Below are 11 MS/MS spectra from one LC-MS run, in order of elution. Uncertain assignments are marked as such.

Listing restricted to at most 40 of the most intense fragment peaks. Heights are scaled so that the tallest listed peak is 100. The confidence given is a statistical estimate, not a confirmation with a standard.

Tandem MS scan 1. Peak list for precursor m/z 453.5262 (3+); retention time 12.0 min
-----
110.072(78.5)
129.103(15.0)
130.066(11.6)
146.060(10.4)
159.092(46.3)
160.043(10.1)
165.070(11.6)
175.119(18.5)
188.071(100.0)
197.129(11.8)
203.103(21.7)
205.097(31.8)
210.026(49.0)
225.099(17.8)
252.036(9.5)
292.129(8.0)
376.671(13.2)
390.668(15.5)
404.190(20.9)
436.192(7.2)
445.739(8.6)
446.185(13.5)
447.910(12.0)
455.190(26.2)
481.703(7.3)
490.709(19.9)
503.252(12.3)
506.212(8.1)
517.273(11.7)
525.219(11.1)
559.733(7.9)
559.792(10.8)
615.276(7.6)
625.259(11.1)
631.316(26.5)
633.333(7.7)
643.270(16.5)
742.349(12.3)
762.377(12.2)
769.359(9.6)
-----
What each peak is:
- y1, 205.097
- y2, 292.129
- b2, 225.099
- b5, 506.212
- b6, 643.270
- b7++, 390.668
- b8++, 455.190
- b9++, 490.709
- b6-H2O, 625.259
- b8-H2O++, 446.185
- b9-H2O++, 481.703
- b10-H2O++, 525.219
- a6, 615.276
- immonium H, 110.072
- immonium W, 159.092
Potential peptides:
  HSGSHHHEASSW (prob. 99%)
Monoisotopic mass: 1357.5548 Da | Mass error: +1.4 ppm | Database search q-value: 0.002 | Source protein: Filaggrin (FLG, P20930) | Taxon: Homo sapiens | Observed mass: 1357.557 Da | Residues whose order the peaks leave open: H1-S2, G3-H5

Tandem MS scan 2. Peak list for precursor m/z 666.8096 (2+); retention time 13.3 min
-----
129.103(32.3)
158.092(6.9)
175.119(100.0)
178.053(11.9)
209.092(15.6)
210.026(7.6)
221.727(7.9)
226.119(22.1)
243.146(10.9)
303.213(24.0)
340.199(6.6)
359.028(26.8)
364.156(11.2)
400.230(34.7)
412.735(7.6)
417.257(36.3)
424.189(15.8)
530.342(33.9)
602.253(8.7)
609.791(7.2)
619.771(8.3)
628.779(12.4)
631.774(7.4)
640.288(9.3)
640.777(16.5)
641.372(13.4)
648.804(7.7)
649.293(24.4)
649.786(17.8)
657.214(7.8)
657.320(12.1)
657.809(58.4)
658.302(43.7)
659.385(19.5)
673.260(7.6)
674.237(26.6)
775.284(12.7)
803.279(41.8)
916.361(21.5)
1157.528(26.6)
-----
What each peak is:
- y1, 175.119
- y2, 303.213
- y3, 417.257
- y4, 530.342
- y5, 659.385
- y9++, 609.791
- b2, 243.146
- b5, 674.237
- b6, 803.279
- b7, 916.361
- y1-NH3, 158.092
- y3-NH3, 400.230
- y5-H2O, 641.372
- b2-NH3, 226.119
- b5-NH3, 657.214
- a6, 775.284
- prec-H2O++, 657.809
- prec-NH3++, 658.302
Potential peptides:
  NKYEDEINKR and an aluminium ion in place of three protons (+23.958 Da), position not fixed by the fragments (prob. 90%)
Observed mass: 1331.605 Da

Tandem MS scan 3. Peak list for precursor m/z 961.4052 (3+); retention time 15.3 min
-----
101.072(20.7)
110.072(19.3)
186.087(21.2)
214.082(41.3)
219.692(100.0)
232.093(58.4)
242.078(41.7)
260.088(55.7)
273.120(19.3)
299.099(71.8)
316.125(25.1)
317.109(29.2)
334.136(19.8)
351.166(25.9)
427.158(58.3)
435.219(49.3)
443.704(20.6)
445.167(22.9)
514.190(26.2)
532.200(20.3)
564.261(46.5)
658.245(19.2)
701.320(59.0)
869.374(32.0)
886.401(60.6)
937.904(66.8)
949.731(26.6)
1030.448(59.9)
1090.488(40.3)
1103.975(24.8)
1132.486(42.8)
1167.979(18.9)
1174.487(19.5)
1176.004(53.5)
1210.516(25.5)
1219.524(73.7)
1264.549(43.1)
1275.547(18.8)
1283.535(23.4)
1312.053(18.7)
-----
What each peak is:
- y5, 435.219
- y6, 564.261
- y7, 701.320
- y7++, 351.166
- y9, 886.401
- y9++, 443.704
- y11, 1090.488
- y13, 1264.549
- y19++, 869.374
- y20++, 937.904
- y22++, 1030.448
- y23++, 1103.975
- y24++, 1132.486
- y25++, 1176.004
- y26++, 1219.524
- y27++, 1283.535
- y28++, 1312.053
- b3, 260.088
- b4, 317.109
- b5, 445.167
- b6, 532.200
- y26-H2O++, 1210.516
- b3-H2O, 242.078
- b4-H2O, 299.099
- b5-H2O, 427.158
- b6-H2O, 514.190
- b8-H2O, 658.245
- a3, 232.093
- GQ internal, 186.087
- SGQ internal, 273.120
- immonium Q, 101.072
- immonium H, 110.072
Potential peptides:
  (+27.99)-SGSGQSSGFGQHGSGSGQSSGFGQHESGSGK (prob. 85%)
  something unlisted (prob. 15%)
Monoisotopic mass: 2881.1884 Da | Mass error: +1.9 ppm | Source protein: Filaggrin-2 (FLG2, Q5D862) | Taxon: Homo sapiens | Observed mass: 2881.194 Da | Residues whose order the peaks leave open: S1-S3, G10-Q11, G13-Q18, G21-F22, G23-Q24, S27-K31

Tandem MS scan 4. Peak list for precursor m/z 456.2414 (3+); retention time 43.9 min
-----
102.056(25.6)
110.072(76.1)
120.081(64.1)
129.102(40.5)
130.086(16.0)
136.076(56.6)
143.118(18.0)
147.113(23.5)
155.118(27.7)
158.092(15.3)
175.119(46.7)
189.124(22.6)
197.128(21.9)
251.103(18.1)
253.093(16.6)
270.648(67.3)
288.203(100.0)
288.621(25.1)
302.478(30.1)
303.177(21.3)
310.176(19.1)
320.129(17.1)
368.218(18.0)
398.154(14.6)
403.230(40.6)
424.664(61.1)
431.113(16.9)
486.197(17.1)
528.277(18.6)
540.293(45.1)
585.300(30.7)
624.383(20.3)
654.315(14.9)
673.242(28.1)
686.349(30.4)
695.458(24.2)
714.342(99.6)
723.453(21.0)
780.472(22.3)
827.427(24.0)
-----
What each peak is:
- y1, 175.119
- y2, 288.203
- y3, 403.230
- y4, 540.293
- y4++, 270.648
- b4, 528.277
- b5, 585.300
- b6, 714.342
- b7, 827.427
- y1-NH3, 158.092
- a6, 686.349
- HD internal, 253.093
- immonium E, 102.056
- immonium H, 110.072
Potential peptides:
  (+27.99)-RTLEGELHDLR (prob. 45%)
  RT(+27.99)LEGELHDLR (prob. 20%)
  something unlisted (prob. 35%)
These differ only in where the modification sits.
Observed mass: 1365.702 Da

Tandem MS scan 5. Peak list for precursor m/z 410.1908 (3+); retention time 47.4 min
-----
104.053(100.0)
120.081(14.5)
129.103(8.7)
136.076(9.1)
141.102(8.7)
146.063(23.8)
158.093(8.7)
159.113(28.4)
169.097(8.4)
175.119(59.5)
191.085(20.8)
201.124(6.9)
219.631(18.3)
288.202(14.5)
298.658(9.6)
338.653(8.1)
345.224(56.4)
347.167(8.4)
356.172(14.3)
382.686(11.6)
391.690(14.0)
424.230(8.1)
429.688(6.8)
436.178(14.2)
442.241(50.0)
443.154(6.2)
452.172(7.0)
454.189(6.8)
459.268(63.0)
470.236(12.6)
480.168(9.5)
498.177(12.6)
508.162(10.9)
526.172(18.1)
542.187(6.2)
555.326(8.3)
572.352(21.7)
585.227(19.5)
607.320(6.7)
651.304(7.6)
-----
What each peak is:
- y1, 175.119
- y2, 288.202
- y3, 345.224
- y4, 459.268
- y5, 572.352
- y6++, 356.172
- y7++, 391.690
- y1-NH3, 158.093
- y4-NH3, 442.241
- y5-NH3, 555.326
- y6-H2O++, 347.167
- y7-H2O++, 382.686
- a2, 191.085
- immonium M, 104.053
Potential peptides:
  MSVEADINGLR + an aluminium ion in place of three protons (+23.958 Da) (site open) (prob. 90%)
Observed mass: 1227.551 Da

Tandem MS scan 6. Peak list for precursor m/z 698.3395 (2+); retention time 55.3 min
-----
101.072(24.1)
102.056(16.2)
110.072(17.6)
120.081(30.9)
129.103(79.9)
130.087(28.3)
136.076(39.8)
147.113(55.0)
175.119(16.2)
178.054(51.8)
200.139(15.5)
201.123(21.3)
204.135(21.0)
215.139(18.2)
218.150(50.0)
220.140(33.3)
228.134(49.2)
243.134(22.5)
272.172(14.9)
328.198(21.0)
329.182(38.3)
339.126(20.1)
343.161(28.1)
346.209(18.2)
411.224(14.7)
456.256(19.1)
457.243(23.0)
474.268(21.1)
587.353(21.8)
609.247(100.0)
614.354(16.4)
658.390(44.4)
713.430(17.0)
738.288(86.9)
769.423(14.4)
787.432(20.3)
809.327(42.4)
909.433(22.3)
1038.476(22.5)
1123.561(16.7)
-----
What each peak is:
- y1, 147.113
- y2, 218.150
- y3, 346.209
- y4, 474.268
- y5, 587.353
- y6, 658.390
- y7, 787.432
- b2, 228.134
- b3, 343.161
- b5, 609.247
- b6, 738.288
- b7, 809.327
- y1-H2O, 129.103
- y1-NH3, 130.087
- y2-NH3, 201.123
- y3-H2O, 328.198
- y3-NH3, 329.182
- y4-H2O, 456.256
- y4-NH3, 457.243
- y7-H2O, 769.423
- a2, 200.139
- immonium Q, 101.072
- immonium E, 102.056
Potential peptides:
  LNDLEEALQQAK + an aluminium ion in place of three protons (+23.958 Da) (site open) (prob. 90%)
Source protein: Keratin, type II cytoskeletal 2 epidermal (KRT2, P35908) | Taxon: Homo sapiens | Observed mass: 1394.664 Da

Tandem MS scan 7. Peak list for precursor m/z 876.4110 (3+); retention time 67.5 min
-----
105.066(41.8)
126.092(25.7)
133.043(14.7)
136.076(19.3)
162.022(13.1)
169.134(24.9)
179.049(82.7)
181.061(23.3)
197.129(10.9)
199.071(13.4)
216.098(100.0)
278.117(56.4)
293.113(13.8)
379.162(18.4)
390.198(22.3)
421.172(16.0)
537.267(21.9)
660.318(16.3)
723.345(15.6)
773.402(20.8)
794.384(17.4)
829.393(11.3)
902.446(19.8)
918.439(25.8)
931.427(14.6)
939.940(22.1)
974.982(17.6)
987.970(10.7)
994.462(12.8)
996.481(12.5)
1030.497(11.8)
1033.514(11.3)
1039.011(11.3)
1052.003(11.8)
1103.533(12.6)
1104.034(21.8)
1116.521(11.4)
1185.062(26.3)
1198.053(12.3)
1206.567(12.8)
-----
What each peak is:
- y3, 390.198
- y4, 537.267
- y5, 723.345
- y6, 794.384
- y8, 994.462
- y15++, 939.940
- y16++, 996.481
- y19++, 1206.567
- b2, 216.098
- b3, 379.162
- y16-NH3++, 987.970
- y17-NH3++, 1052.003
- y18-NH3++, 1116.521
- y19-NH3++, 1198.053
- b2-NH3, 199.071
- QYE internal, 421.172
- immonium Y, 136.076
Potential peptides:
  SQYEQLAEQNRK(+43.01)DAEAWFNEK (prob. 30%)
  something unlisted (prob. 70%)
Observed mass: 2626.211 Da

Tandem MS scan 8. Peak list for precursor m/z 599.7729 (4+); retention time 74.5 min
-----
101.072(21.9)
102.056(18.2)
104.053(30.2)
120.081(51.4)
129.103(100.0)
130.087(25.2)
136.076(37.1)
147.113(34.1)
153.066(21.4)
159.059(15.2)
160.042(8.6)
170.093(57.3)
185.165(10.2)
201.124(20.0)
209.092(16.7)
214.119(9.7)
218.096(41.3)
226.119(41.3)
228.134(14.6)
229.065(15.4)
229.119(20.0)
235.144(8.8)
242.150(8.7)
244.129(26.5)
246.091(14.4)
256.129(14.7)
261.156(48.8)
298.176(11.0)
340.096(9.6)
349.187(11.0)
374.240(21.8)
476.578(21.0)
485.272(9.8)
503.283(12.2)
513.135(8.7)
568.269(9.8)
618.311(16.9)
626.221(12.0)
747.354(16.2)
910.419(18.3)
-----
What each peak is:
- y1, 147.113
- y2, 261.156
- y3, 374.240
- y4, 503.283
- y5, 618.311
- y6, 747.354
- y7, 910.419
- y11+++, 476.578
- b2, 246.091
- b4, 513.135
- b5, 626.221
- y1-H2O, 129.103
- y1-NH3, 130.087
- y2-NH3, 244.129
- y4-H2O, 485.272
- y9-NH3++, 568.269
- b2-NH3, 229.065
- a2, 218.096
- VE-CO internal, 201.124
- IN internal, 228.134
- VE internal, 229.119
- immonium Q, 101.072
- immonium E, 102.056
- immonium M, 104.053
- immonium F, 120.081
- immonium Y, 136.076
Potential peptides:
  NMQDLVEDFKNKYEDEINK with an aluminium ion in place of three protons (+23.958 Da); the site is not settled (prob. 90%)
Source protein: Keratin, type II cytoskeletal 5 (KRT5, P13647) | Taxon: Homo sapiens | Observed mass: 2395.062 Da

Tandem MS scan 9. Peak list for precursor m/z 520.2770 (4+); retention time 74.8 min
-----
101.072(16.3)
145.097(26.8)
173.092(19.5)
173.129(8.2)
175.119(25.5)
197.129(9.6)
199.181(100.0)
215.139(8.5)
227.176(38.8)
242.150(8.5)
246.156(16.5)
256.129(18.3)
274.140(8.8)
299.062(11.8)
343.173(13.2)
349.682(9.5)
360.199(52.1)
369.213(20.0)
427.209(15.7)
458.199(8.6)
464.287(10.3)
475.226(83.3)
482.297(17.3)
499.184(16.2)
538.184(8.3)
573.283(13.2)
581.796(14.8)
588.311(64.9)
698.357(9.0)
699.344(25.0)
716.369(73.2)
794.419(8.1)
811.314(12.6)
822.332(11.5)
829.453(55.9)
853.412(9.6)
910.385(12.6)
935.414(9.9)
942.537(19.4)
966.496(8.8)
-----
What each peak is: no ion series assigned
Potential peptides: unknown
Observed mass: 2077.079 Da

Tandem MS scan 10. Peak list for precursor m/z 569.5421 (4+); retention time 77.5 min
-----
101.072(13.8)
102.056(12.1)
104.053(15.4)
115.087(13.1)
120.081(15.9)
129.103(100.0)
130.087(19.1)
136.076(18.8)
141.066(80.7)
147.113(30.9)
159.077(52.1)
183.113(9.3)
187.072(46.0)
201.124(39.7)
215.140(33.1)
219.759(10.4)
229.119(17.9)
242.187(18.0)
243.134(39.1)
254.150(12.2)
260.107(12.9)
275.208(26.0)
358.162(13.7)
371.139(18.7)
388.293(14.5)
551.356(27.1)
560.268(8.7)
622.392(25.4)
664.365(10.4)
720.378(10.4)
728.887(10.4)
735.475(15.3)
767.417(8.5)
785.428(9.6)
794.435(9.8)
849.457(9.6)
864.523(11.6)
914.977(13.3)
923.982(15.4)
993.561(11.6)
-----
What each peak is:
- y1, 147.113
- y2, 275.208
- y3, 388.293
- y4, 551.356
- y5, 622.392
- y6, 735.475
- y7, 864.523
- y8, 993.561
- y13++, 794.435
- y15++, 923.982
- b2, 187.072
- y1-H2O, 129.103
- y1-NH3, 130.087
- y12-H2O++, 728.887
- y13-H2O++, 785.428
- y14-H2O++, 849.457
- y15-H2O++, 914.977
- a2, 159.077
- SL-H2O internal, 183.113
- SL internal, 201.124
- LE-CO internal, 215.140
- DL internal, 229.119
- LK internal, 242.187
- LE internal, 243.134
- MQ internal, 260.107
- DLE internal, 358.162
- immonium Q, 101.072
- immonium E, 102.056
- immonium M, 104.053
- immonium Y, 136.076
Potential peptides:
  ADLEMQIESLKEELAYLKK with an aluminium ion in place of three protons (+23.958 Da) (unlocalised) (prob. 90%)
Source protein: Keratin, type I cytoskeletal 14 (KRT14, P02533) | Taxon: Homo sapiens | Observed mass: 2274.139 Da

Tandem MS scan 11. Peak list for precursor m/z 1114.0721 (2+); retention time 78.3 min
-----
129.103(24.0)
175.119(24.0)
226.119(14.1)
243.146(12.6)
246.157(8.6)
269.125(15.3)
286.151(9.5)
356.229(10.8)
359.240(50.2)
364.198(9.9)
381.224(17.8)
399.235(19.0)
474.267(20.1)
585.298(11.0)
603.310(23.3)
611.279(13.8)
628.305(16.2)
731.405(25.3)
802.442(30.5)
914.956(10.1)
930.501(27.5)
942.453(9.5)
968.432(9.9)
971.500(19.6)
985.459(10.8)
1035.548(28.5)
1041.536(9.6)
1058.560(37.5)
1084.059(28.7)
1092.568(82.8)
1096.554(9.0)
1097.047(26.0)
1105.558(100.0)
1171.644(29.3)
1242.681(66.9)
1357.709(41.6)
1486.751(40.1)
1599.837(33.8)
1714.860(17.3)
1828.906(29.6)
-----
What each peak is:
- y1, 175.119
- y2, 246.157
- y3, 359.240
- y4, 474.267
- y5, 603.310
- y6, 731.405
- y7, 802.442
- y8, 930.501
- y9, 1058.560
- y10, 1171.644
- y11, 1242.681
- y12, 1357.709
- y13, 1486.751
- y14, 1599.837
- y15, 1714.860
- y16, 1828.906
- y16++, 914.956
- y17++, 971.500
- y18++, 1035.548
- b2, 286.151
- b3, 399.235
- b5, 628.305
- b8, 985.459
- b10++, 585.298
- y9-NH3, 1041.536
- b2-NH3, 269.125
- b3-H2O, 381.224
- b5-NH3, 611.279
- b8-NH3, 968.432
- prec-NH3++, 1105.558
- KLN internal, 356.229
Potential peptides:
  (+43.01)-NKLNDLEDALQQAKEDLAR (prob. 75%)
  NK(+43.01)LNDLEDALQQAKEDLAR (prob. 15%)
These differ only in where the modification sits.
Source protein: Keratin, type II cytoskeletal 1 (KRT1, P04264) | Taxon: Homo sapiens | Observed mass: 2226.130 Da

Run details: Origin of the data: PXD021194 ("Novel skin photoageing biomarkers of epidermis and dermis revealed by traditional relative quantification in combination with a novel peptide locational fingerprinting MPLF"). Species of origin: Homo sapiens. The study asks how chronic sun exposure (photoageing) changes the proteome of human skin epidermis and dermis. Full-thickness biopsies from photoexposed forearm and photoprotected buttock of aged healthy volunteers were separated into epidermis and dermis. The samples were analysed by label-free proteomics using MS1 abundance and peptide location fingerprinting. Epidermis and dermis were separated with EDTA and homogenised in 8 M urea, digested with trypsin SMART beads, reduced, alkylated, extracted with ethyl acetate and desalted on R3 resin; CSH C18 nanoLC, Q Exactive HF, data-dependent acquisition. Experimental condition: material: skin epidermis. The digest was prepared with trypsin. Fragmentation was carried out by HCD.